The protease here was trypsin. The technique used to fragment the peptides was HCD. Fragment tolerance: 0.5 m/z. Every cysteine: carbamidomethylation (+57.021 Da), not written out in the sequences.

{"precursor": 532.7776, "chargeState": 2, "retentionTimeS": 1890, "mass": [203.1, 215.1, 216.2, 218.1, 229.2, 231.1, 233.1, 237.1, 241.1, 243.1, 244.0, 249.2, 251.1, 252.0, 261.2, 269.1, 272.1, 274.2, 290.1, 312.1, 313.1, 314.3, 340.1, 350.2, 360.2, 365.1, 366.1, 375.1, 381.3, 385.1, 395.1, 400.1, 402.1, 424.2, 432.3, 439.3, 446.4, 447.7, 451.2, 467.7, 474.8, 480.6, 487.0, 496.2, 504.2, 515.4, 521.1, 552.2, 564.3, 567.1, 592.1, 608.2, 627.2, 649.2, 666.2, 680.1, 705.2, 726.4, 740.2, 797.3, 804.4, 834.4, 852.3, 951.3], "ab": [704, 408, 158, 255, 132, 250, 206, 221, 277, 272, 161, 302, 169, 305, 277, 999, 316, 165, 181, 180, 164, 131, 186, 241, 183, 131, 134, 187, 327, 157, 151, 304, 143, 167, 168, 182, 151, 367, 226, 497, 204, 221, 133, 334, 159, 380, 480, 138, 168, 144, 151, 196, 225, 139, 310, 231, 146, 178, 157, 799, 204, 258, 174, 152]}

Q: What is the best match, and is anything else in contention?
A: MVELAPYNK
Posterior probability: 0.99
Alternatives: none in contention

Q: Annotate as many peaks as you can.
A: a2 = 203.1, b2 = 231.1, y2-H2O = 243.1, y2 = 261.2, b3 = 360.2, y3 = 424.2, y8++ = 467.7, y4 = 521.1, y5 = 592.1, b7 = 804.4, y7 = 834.4